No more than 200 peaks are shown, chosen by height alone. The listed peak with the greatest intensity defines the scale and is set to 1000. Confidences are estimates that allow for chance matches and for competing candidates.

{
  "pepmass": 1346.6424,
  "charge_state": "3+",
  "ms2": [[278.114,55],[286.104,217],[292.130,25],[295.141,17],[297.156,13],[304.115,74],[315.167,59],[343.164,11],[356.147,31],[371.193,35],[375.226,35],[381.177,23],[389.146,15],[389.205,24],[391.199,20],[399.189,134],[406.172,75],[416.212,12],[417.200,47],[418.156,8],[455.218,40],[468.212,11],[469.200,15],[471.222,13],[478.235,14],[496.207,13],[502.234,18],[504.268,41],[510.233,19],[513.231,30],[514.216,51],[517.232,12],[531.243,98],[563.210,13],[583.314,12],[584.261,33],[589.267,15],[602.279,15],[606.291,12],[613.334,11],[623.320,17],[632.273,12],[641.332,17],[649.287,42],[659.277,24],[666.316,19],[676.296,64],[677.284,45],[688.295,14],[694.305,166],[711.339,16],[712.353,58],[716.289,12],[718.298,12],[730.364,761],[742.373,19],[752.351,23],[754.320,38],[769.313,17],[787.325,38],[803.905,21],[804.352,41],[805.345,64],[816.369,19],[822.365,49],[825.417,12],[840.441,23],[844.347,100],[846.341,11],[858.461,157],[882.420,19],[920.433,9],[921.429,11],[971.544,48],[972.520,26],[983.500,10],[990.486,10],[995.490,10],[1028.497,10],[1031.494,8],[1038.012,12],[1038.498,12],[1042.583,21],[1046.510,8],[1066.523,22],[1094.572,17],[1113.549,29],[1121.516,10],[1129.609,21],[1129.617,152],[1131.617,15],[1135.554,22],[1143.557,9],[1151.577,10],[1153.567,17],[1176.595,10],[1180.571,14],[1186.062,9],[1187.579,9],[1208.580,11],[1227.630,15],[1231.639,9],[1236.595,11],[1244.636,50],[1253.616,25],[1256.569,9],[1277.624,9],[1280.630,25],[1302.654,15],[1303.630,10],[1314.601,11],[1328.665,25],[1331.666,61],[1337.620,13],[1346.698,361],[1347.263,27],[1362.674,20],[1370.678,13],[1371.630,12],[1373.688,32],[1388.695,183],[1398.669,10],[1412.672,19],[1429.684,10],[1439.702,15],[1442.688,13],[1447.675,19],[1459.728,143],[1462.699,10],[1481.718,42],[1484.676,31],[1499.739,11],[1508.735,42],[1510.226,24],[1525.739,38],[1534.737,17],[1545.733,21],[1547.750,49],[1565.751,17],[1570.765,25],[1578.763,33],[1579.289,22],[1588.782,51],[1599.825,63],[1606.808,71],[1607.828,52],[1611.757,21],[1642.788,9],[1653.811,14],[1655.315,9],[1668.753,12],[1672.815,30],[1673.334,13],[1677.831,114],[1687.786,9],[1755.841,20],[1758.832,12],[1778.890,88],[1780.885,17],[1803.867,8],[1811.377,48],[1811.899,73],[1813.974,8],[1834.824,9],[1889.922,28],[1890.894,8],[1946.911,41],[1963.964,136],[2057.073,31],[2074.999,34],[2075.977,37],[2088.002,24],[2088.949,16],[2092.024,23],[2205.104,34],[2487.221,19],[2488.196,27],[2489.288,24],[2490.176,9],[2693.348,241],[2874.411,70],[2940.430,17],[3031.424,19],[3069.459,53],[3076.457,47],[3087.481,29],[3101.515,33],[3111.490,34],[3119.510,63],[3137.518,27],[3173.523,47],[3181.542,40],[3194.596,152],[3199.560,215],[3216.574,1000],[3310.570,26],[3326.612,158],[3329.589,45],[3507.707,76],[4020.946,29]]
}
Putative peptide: unassigned
Observed mass: 4036.905 Da

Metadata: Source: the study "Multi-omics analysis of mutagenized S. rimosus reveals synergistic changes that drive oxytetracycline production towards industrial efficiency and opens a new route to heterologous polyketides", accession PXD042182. Sample: Streptomyces rimosus subsp. rimosus. The peptides result from digestion with trypsin. Which instrument? Q Exactive HF. Where isotope peaks gave a fragment's charge, it was converted to its singly charged m/z.